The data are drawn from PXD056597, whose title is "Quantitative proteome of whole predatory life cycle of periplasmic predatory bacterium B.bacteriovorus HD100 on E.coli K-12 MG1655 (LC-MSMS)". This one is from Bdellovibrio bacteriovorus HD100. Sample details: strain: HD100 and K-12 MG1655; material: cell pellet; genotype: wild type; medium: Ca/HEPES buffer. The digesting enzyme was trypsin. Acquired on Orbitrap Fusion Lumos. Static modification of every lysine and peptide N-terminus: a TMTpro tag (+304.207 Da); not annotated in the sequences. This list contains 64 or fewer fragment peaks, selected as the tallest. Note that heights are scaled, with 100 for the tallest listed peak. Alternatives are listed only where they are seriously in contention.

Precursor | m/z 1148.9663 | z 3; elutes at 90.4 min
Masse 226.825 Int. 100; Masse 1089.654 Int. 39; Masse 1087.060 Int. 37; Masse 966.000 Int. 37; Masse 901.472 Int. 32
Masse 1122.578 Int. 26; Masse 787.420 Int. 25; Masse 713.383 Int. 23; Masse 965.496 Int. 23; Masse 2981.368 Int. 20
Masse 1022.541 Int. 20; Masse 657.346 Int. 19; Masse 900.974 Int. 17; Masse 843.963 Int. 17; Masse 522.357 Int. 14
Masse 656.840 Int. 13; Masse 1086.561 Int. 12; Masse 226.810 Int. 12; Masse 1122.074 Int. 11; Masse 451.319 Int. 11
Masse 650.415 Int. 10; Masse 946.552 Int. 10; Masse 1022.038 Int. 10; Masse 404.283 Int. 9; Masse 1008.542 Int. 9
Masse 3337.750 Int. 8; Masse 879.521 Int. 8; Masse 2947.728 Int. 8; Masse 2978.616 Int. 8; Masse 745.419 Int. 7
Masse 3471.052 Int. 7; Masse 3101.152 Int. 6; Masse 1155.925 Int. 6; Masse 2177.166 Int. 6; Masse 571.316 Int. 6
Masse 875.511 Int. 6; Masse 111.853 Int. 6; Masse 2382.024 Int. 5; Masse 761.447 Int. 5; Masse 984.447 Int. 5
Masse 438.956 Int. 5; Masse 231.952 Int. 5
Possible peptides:
  VGLTEAAHGGDLFLDEIEALPLTQQAK, probability 0.99
Modified residues: only the fixed ones; Formula: C142[13C]14H252N34[15N]4O48; Theoretical neutral mass: 3443.8797 Da; Precursor mass error: -0.8 ppm; Share of listed intensity explained: 54%; Bonds covered: 15 of 26; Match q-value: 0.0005; Protein match: Transcriptional regulator (dctD, Q6MJ90); Position in protein: 224-250
Labelled peaks:
404.283  b(1)
451.319  y(1)
522.357  y(2)
650.415  y(3)
656.840  b(11)^2+
657.346  b(11)^2+ iso1
713.383  b(12)^2+
761.447  y(4)-NH3
875.511  b(6)
879.521  y(5)
900.974  b(15)^2+
901.472  b(15)^2+ iso1
946.552  b(7)
965.496  b(16)^2+
966.000  b(16)^2+ iso1
1022.038  b(17)^2+
1022.541  b(17)^2+ iso1
1086.561  b(18)^2+
1089.654  y(7)
1122.074  b(19)^2+
1122.578  b(19)^2+ iso1